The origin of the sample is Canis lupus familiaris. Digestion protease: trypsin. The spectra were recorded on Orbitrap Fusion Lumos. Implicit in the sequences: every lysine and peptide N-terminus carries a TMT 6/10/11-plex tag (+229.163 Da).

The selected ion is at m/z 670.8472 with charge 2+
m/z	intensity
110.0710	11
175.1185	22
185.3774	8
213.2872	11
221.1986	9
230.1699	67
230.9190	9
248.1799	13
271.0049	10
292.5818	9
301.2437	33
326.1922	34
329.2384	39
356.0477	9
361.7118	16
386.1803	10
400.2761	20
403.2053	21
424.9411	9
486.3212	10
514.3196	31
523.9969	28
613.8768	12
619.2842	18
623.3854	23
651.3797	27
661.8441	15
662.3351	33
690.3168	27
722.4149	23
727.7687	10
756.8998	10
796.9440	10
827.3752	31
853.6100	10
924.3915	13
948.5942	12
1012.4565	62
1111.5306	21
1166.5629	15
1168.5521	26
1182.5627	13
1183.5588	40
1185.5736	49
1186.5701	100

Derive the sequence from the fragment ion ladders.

For precursor m/z 670.8472 and charge 2+: neutral mass 1339.680 Da.

Reading from the C-terminal end, the y series starts at water plus a proton (19.018):
y1 175.1185: +156.1007 = R
y3 403.2053: +228.0868 = perhaps M + P, or N + N (order unknown)
y5 619.2842: +216.0789 = perhaps C + L/I, or D + T, or E + S (order unknown)
y6 690.3168: +71.0326 = A
y7 827.3752: +137.0584 = H
y9 1012.4565: +185.0813 = perhaps A + N, or G + Q (order unknown)
Remainder from the last y ion to MH+: 328.23 = V with the terminal +229.16

Here is the b series, read from the N-terminus and starting from a proton (1.007):
b1 329.2384: +328.2311 = V with the terminal +229.16
b2 400.2761: +71.0377 = A
b3 514.3196: +114.0435 = N
b4 651.3797: +137.0601 = H
b5 722.4149: +71.0352 = A

Result: VANHA[gap 216.0789][gap 228.0868]R, incomplete where a mass is shown.

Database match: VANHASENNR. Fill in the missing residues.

- SE: calculated 216.075, observed 216.0789
- NN: calculated 228.086, observed 228.0868
Total: 1339.680 Da calculated, 1339.680 Da from the precursor.

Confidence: 99%
What each peak is: 110.0710 [H immonium]; 175.1185 [y1]; 230.1699 [whole tag]; 301.2437 [a1]; 329.2384 [b1]; 361.7118 [b5(2+)]; 386.1803 [y3-NH3]; 400.2761 [b2]; 403.2053 [y3]; 486.3212 [a3]; 514.3196 [b3]; 619.2842 [y5]; 623.3854 [a4]; 651.3797 [b4]; 661.8441 [precursor-H2O(2+)]; 662.3351 [precursor-NH3(2+)]; 690.3168 [y6]; 722.4149 [b5]; 827.3752 [y7]; 924.3915 [y8-NH3]; 1012.4565 [y9]